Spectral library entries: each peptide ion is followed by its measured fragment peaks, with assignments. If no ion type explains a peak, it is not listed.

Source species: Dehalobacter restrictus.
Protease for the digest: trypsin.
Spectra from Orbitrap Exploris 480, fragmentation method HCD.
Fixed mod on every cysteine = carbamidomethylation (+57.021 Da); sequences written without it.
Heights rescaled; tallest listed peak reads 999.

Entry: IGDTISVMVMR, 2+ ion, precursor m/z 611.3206
143.118 109 a2
171.113 140 b2
175.119 240 y1
274.104 103 internal-GDT
286.140 127 b3
289.133 60 y2-NH3
306.160 66 y2
369.177 168 b4-H2O
387.188 112 b4
536.269 180 y4
635.337 178 y5
722.369 999 y6
835.455 290 y7
936.504 173 y8
1051.527 159 y9
1108.549 482 y10
Confidence: secure

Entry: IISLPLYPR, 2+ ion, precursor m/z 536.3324
136.076 194 Imm-Y
175.119 143 y1
199.181 578 a2
227.176 233 b2
255.146 72 y2-NH3
272.173 53 y2
296.197 174 b3-H2O
314.208 115 b3
323.190 69 y5^2+
645.372 659 y5
758.458 89 y6
845.487 999 y7
958.575 93 y8
Confidence: secure

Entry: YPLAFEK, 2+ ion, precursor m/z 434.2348
120.081 648 Imm-F
129.102 283 y1-H2O
130.086 159 y1-NH3
136.076 999 Imm-Y
147.113 292 y1
157.134 40 internal-LA-CO
183.149 222 internal-PL-CO
185.129 45 internal-LA
211.145 121 internal-PL
219.113 54 internal-AF
233.129 84 a2
258.145 70 y2-H2O
261.123 43 b2
276.156 103 y2
277.119 36 internal-FE
282.182 124 internal-PLA
352.703 391 y6^2+
423.224 160 y3
429.250 34 internal-PLAF
494.261 344 y4
558.293 54 internal-PLAFE
607.344 356 y5
704.399 275 y6
Confidence: secure

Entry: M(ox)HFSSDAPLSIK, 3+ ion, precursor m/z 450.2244
110.071 84 Imm-H
120.081 245 Imm-F
129.102 211 y1-H2O
130.086 149 y1-NH3
147.113 399 y1
173.128 134 internal-LS-CO
183.149 197 internal-PL-CO
201.124 58 internal-LS
203.066 38 internal-SD
211.144 165 internal-PL
221.104 239 b2-CH4SO
257.107 35 a2
260.106 35 b4^2+
260.197 139 y2
279.187 617 y5^2+
280.166 216 internal-PLS-H2O
285.102 433 b2
285.135 40 internal-HF
298.176 332 internal-PLS
347.229 463 y3
352.129 42 b6-H2O^2+
368.172 108 b3-CH4SO
411.262 53 internal-PLSI
432.170 294 b3
442.302 47 y4-H2O
455.204 39 b4-CH4SO
460.313 410 y4
501.192 85 b4-H2O
519.202 139 b4
539.355 38 y5-H2O
557.365 999 y5
588.223 147 b5-H2O
606.233 54 b5
628.402 117 y6
657.262 139 b6-CH4SO
703.249 62 b6-H2O
721.260 559 b6
743.434 53 y7
774.288 38 b7-H2O
792.296 94 b7
Confidence: secure

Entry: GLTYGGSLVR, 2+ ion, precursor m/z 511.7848
136.076 237 Imm-Y
143.118 395 a2
171.113 216 b2
175.119 160 y1
254.150 122 b3-H2O
272.158 84 b3
531.325 157 y5
588.346 999 y6
751.409 480 y7
852.457 270 y8
Confidence: secure